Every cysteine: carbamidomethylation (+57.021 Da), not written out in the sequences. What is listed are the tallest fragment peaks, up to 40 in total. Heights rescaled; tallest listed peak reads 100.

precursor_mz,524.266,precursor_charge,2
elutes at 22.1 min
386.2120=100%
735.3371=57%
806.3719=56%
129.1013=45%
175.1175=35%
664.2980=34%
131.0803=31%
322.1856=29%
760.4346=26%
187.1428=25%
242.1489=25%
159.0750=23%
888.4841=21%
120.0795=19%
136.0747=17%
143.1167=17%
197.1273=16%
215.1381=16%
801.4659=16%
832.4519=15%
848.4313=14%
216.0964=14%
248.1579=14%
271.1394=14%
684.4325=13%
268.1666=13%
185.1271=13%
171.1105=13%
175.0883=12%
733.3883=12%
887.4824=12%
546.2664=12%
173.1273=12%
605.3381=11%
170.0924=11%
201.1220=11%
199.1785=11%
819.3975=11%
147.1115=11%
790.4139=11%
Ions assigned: 386.2120: y3, 735.3371: y6, 806.3719: y7, 175.1175: y1, 664.2980: y5, 242.1489: b3, 136.0747: Y immonium
Leading candidate: GALAAYDPNR (confidence 99%)
Modifications: none
Share of listed intensity explained: 37%
Cleavages seen: 5 of 9
Neutral mass: 1046.517 Da
Order not shown by the fragments: G1-L3, Y6-D7, P8-N9

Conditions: Proteins were subjected to digestion with trypsin. Mass spectrometer Orbitrap Exploris 480, fragmentation HCD.